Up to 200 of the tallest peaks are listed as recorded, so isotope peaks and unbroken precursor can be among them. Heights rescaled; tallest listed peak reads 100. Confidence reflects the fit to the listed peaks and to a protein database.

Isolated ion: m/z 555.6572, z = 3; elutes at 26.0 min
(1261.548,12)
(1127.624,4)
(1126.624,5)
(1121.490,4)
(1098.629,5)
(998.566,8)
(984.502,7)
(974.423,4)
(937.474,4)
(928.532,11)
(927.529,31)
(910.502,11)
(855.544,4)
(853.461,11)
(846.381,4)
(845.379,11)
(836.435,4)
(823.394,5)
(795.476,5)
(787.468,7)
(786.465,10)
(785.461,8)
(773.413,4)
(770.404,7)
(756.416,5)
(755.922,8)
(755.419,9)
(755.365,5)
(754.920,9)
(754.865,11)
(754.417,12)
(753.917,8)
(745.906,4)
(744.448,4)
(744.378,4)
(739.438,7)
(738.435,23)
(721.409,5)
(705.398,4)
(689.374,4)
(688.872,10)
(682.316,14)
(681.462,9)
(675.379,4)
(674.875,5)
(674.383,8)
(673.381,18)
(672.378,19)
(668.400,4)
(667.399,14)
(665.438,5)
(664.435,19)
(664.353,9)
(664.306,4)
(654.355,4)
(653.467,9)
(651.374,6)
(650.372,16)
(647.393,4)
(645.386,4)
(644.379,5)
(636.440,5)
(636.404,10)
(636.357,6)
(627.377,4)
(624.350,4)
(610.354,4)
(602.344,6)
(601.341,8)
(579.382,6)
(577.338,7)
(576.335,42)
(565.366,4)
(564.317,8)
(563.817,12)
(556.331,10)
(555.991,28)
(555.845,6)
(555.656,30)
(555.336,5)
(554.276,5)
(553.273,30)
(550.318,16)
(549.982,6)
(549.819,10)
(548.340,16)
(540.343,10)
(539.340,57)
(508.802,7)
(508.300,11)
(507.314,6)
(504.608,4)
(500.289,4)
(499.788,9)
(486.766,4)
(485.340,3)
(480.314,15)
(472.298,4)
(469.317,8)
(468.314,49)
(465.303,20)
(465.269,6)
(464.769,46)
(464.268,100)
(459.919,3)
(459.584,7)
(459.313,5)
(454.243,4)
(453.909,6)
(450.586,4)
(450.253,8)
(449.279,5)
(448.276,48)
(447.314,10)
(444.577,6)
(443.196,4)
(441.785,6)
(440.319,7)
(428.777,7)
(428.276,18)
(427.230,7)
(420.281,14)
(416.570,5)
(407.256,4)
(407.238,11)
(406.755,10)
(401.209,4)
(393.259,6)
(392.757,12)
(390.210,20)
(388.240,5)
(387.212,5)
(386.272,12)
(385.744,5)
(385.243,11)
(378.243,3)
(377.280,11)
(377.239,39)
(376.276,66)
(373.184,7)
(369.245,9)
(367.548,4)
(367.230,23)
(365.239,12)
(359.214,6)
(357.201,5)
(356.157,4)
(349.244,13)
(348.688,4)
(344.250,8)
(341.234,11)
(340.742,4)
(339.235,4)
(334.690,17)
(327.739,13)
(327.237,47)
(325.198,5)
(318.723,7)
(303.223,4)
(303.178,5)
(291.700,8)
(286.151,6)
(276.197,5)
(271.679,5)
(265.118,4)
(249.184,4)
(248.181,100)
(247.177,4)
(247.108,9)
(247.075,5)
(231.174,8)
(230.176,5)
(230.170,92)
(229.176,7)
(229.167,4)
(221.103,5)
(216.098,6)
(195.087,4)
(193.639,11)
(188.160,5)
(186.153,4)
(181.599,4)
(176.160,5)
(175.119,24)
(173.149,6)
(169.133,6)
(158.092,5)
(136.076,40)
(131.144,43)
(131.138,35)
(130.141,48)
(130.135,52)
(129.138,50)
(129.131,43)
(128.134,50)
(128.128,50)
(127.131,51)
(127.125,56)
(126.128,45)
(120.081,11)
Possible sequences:
  [+229.1629]-RVPVMDAQYK[+229.1629] (confidence 99%)
Chemical formula: C69[13C]8H127N17[15N]2O19S | Monoisotopic mass: 1663.9485 Da | Precursor mass error: +0.7 ppm | Share of listed intensity explained: 53% | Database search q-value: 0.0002 | Measured neutral mass: 1663.950 Da | Order not shown by the fragments: none
Marked peaks:
- 376.276: y1
- 539.340: y2
- 667.399: y3
- 738.435: y4
- 853.461: y5
- 984.502: y6
- 386.272: b1
- 193.639: b1^2
- 485.340: b2
- 291.700: b3^2
- 681.462: b4
- 341.234: b4^2
- 406.755: b5^2
- 927.529: b6
- 464.268: b6^2
- 998.566: b7
- 499.788: b7^2
- 1126.624: b8
- 563.817: b8^2
- 650.372: y3-NH3
- 721.409: y4-NH3
- 836.435: y5-NH3
- 468.314: b2-NH3
- 565.366: b3-NH3
- 664.435: b4-NH3
- 795.476: b5-NH3
- 910.502: b6-NH3
- 653.467: a4
- 1098.629: a8
- 549.982: p-NH3^3
- 555.656: p^3
- 443.196: int(PVMD)
- 136.076: imm(Y)
- 230.170: intact tag
- 126.128: reporter ion
- 127.125: reporter ion
- 127.131: reporter ion
- 128.128: reporter ion
- 128.134: reporter ion
- 129.131: reporter ion
- 129.138: reporter ion
- 130.135: reporter ion
- 130.141: reporter ion
- 131.138: reporter ion
- 131.144: reporter ion
- 231.174: intact tag+i
- 377.280: y1+i
- 407.256: b5^2+i
- 464.769: b6^2+i
- 465.269: b6^2+2i
- 469.317: b2-NH3+i
- 500.289: b7^2+i
- 540.343: y2+i
- 555.991: p^3+i
- 556.331: p^3+2i
- 564.317: b8^2+i
- 651.374: y3-NH3+i
- 665.438: b4-NH3+i
- 668.400: y3+i
- 739.438: y4+i
- 928.532: b6+i
- 1127.624: b8+i

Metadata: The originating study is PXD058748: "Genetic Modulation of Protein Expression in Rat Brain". The analysed material came from Rattus norvegicus. Sample details: material: whole brain. The enzyme used for digestion was trypsin. The fragmentation method was HCD, and the measurements were made on Orbitrap Fusion.